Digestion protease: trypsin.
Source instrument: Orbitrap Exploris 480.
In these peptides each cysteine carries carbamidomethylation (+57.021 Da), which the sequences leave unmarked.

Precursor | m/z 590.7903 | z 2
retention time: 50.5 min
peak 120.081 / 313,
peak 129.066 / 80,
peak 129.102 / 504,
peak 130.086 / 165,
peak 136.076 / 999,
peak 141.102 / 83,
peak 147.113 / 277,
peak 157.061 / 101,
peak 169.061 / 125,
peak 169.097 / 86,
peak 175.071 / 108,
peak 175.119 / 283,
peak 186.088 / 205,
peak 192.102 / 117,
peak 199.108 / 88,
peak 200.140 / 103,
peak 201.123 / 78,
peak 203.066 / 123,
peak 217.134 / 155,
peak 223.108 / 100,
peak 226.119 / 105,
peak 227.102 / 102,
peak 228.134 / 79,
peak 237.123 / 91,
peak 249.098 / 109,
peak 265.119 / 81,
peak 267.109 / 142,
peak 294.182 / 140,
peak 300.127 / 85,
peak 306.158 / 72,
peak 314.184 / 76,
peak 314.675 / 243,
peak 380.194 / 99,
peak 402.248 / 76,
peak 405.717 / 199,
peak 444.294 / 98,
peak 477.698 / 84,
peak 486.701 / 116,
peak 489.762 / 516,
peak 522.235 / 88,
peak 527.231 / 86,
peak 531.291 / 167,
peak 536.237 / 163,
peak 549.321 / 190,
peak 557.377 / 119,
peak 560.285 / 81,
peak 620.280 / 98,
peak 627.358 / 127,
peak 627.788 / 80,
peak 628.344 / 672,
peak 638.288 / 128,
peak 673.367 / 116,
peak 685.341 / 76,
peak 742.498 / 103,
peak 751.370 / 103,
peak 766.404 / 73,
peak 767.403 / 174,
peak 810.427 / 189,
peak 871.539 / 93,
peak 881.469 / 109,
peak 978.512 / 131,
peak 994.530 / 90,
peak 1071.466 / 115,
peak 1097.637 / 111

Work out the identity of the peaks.
147.113 y1, 294.182 y2, 560.285 y4, 673.367 y5, 810.427 y6, 405.717 y6++, 881.469 y7, 978.512 y8, 489.762 y8++, 203.066 b2, 129.102 y1-H2O, 130.086 y1-NH3, 175.071 a2, 306.158 internal PAH, 380.194 internal HLE, 685.341 internal PAHLEH, 120.081 imm. F

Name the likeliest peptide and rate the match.
1) SDPAHLEHFK (99%)

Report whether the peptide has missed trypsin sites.
None were missed.

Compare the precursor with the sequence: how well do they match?
A theoretical m/z of 590.7909 puts the error at -1.0 ppm.

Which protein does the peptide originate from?
Apolipoprotein M (A0A8C4EC96), residues 60 to 69.

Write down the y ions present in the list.
y1, y2, y4, y5, y6, y7 and y8.